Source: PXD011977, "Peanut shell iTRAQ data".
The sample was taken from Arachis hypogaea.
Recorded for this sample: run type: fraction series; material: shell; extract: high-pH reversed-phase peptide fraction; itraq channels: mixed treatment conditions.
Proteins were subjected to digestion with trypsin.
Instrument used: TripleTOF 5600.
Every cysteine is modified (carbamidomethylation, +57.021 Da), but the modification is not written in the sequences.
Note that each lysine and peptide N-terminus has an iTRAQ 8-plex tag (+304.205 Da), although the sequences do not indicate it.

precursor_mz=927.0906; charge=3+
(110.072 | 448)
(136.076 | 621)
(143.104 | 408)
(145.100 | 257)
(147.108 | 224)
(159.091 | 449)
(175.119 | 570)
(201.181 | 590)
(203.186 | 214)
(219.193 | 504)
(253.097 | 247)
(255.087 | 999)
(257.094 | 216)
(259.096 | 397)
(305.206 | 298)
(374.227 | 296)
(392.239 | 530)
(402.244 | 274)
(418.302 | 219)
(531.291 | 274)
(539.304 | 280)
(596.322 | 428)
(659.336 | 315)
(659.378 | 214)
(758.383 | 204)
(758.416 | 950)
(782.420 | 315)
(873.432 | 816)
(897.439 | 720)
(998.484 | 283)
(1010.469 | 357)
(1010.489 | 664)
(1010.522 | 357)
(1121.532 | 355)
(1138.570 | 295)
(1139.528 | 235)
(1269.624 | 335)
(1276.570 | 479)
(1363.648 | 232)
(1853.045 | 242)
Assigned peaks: imm. H = 110.072; imm. Y = 136.076; imm. W = 159.091; y1 = 175.119; b1 = 392.239; y3 = 402.244; y4 = 531.291; b2 = 539.304; y5 = 659.336; y6 = 758.416; b4 = 782.420; y7 = 873.432; b5 = 897.439; b6 = 998.484; y8 = 1010.489; y9-NH3 = 1121.532; y9 = 1138.570; b8 = 1276.570
Ranking:
- SFGWDTYDAFM[+15.9949]QHDVQELNR: 75%
- SFGWDTYDSFMQHDVQELNR: 10%
Different peptides fit this precursor.